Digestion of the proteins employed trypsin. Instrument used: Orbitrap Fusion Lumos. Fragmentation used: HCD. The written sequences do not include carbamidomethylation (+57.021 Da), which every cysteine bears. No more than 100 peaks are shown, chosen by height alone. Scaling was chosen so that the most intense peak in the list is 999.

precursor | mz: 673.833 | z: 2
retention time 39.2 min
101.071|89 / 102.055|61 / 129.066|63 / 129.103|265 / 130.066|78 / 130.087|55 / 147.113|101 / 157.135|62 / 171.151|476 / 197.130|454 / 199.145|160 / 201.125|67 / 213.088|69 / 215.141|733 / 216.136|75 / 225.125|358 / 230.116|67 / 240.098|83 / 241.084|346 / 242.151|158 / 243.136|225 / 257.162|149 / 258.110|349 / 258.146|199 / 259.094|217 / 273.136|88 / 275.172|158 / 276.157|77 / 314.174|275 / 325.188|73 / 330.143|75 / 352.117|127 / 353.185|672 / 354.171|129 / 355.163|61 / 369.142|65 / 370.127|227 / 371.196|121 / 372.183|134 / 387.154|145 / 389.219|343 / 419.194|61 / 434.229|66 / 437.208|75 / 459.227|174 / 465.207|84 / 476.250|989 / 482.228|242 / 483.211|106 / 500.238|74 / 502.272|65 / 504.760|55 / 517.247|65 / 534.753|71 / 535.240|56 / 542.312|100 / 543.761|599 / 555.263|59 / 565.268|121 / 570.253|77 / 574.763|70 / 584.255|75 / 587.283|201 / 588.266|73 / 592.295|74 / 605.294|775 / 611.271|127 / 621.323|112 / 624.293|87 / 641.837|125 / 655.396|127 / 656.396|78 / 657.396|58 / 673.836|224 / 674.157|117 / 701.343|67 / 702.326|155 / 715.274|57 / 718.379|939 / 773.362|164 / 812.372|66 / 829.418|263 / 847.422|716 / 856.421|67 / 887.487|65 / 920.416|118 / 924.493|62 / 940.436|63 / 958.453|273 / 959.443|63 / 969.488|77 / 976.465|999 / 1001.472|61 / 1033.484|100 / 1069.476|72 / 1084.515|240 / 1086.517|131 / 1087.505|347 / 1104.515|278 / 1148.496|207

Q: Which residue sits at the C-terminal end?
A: Lysine (K)

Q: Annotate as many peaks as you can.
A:
976.465: y8
476.250: y4
718.379: y6
605.294: y5
215.141: a2
847.422: y7
353.185: b3-H2O
543.761: y9-H2O++
225.125: b2-H2O
258.110: QE internal
1087.505: y9-NH3
241.084: EE-H2O internal
389.219: y3
1104.515: y9
958.453: b8
129.103: y1-H2O
829.418: y7-H2O
482.228: b4-H2O
243.136: b2
259.094: EE internal
587.283: y5-H2O
258.146: y2-NH3
459.227: y4-NH3
242.151: LQ internal
275.172: y2
257.162: y2-H2O
387.154: QEE internal
1086.517: y9-H2O
354.171: b3-NH3
611.271: b5-H2O
371.196: b3
483.211: b4-NH3
147.113: y1
101.071: imm(Q)
240.098: QE-H2O internal
330.143: SNQ internal
500.238: b4
588.266: y5-NH3
230.116: QE-CO internal
369.142: QEE-H2O internal
959.443: y8-NH3
940.436: b8-H2O
102.055: a1
130.087: y1-NH3

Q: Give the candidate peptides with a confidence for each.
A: ELQEELESNQK - high

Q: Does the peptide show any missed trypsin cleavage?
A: The peptide contains none.

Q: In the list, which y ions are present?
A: y1, y2, y3, y4, y5, y6, y7, y8 and y9.